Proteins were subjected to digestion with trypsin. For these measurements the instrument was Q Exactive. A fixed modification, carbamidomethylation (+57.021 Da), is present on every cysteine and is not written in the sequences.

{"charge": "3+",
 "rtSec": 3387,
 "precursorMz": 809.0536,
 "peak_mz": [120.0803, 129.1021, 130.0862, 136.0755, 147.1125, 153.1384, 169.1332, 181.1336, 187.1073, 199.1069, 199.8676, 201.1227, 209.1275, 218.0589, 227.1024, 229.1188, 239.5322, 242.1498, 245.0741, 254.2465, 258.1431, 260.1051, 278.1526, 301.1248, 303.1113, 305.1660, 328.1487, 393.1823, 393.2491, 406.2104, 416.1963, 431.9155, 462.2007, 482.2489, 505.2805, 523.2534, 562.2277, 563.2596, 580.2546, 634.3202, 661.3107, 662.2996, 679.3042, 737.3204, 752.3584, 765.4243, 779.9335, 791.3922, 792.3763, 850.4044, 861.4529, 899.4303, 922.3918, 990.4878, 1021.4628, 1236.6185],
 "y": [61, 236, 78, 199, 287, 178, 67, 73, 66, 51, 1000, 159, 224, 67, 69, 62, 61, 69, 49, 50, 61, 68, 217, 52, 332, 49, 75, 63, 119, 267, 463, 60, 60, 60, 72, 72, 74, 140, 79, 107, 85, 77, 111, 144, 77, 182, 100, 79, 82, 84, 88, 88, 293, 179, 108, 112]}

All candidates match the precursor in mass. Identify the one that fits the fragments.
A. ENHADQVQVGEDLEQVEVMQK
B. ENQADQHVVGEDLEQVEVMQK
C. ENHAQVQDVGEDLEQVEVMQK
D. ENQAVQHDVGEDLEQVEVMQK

Select C (ENHAQVQDVGEDLEQVEVMQK). Matched ions (b and y): 9 for A, 9 for B, 11 for C and 9 for D.

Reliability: high
Peak labels: 147.1125 is y1+ +K, 406.2104 is y3+ +MQ, 505.2805 is y4+ +V, 634.3202 is y5+ +E, 861.4529 is y7+ +QV, 990.4878 is y8+ +E, 752.3584 is y13++, 580.2546 is b5+, 679.3042 is b6+ +V, 922.3918 is b8+ +QD, 1021.4628 is b9+ +V, 129.1021 is y1-H2O+, 130.0862 is y1-NH3+, 258.1431 is y2-NH3+, 562.2277 is b5-H2O+, 661.3107 is b6-H2O+, 662.2996 is b6-NH3+